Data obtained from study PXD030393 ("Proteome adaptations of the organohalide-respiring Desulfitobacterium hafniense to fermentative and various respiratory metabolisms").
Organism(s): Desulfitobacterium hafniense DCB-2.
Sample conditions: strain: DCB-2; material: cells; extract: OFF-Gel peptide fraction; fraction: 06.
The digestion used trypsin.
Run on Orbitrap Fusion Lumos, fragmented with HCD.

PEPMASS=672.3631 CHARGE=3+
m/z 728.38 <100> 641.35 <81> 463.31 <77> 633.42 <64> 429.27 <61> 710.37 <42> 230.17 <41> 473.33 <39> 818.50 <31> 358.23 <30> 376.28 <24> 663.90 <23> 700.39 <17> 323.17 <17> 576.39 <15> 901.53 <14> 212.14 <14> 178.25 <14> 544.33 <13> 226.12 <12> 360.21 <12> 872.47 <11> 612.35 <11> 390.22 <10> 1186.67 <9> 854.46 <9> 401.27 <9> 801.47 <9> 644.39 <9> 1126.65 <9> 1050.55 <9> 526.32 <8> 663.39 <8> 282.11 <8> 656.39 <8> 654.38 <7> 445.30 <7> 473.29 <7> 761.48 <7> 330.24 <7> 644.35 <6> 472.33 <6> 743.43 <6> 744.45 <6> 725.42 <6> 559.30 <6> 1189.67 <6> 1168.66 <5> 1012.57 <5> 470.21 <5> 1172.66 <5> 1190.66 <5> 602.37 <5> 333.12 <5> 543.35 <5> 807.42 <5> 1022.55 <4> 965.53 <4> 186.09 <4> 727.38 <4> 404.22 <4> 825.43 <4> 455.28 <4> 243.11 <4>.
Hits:
- [TMT6plex]-QAPDSPPQM[Oxidation]GQGISK[TMT6plex] [high]
Chemical formula: C80[13C]8H145N21[15N]2O28S; Precursor error: +5.7 ppm; Matched intensity: 73%; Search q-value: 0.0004; Protein's organism: Desulfitobacterium hafniense; Residues the ladder does not order: P7-Q8
Peak assignments: y1 at 376.28; y2 at 463.31; y3 at 576.39; y4 at 633.42; y5 at 761.48; y6 at 818.50; y7 at 965.53; y10²⁺ at 644.35; b1 at 358.23; b2 at 429.27; b3 at 526.32; b4 at 641.35; b5 at 728.38; b6 at 825.43; b8 at 1050.55; y2-H2O at 445.30; y5-NH3 at 744.45; y6-NH3 at 801.47; y7-CH4SO at 901.53; y9-CH4SO at 1126.65; y10-CH4SO²⁺ at 612.35; b5-H2O at 710.37; b6-H2O at 807.42; a1 at 330.24; a2 at 401.27; a5 at 700.39; a8 at 1022.55; int. GQ at 186.09; int. PQ at 226.12; int. GQG at 243.11; int. PPQ at 323.17; int. QM[Oxidation]G at 333.12; int. PPQM[Oxidation] at 470.21; cleaved tag at 230.17